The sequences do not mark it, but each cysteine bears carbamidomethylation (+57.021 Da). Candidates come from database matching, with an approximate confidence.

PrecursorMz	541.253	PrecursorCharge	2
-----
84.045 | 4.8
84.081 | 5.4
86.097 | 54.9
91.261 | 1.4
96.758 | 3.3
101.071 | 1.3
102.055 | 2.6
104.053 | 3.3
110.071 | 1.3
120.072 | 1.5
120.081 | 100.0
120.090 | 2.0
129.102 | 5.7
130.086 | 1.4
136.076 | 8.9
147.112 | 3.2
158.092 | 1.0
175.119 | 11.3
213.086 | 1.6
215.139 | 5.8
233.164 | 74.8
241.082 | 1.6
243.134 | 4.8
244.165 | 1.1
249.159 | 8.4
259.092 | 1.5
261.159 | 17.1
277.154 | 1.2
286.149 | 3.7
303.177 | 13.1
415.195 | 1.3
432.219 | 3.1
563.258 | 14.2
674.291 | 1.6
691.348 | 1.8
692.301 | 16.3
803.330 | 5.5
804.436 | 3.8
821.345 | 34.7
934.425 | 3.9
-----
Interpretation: FLEEMEQR
Posterior probability: 99%
Molecular formula: C46H72N12O16S
Calculated mass: 1080.4910 Da
Bond coverage: 7 of 7
Protein match: Protein lin-7 homolog B (TRIADDRAFT_61629, B3SBI5)
Measured neutral mass: 1080.491 Da
Identified fragments:
y1 +R	175.119
y2 +Q	303.177
y3 +E	432.219
y4 +M	563.258
y5 +E	692.301
y6 +E	821.345
y7 +L	934.425
b2 +FL	261.159
y1-NH3	158.092
y2-NH3	286.149
y3-NH3	415.195
y5-H2O	674.291
y6-H2O	803.330
a2	233.164
internal LE-CO	215.139
internal EE-H2O	241.082
internal LE	243.134
internal EE	259.092
Imm-E-H2O	84.045
Imm-L/I	86.097
Imm-Q	101.071
Imm-E	102.055
Imm-M	104.053
Imm-F	120.081

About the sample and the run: Organism: Trichoplax sp. H2. Recorded for this sample: material: whole animals. Digestion protease: trypsin. Measured on Q Exactive (HCD).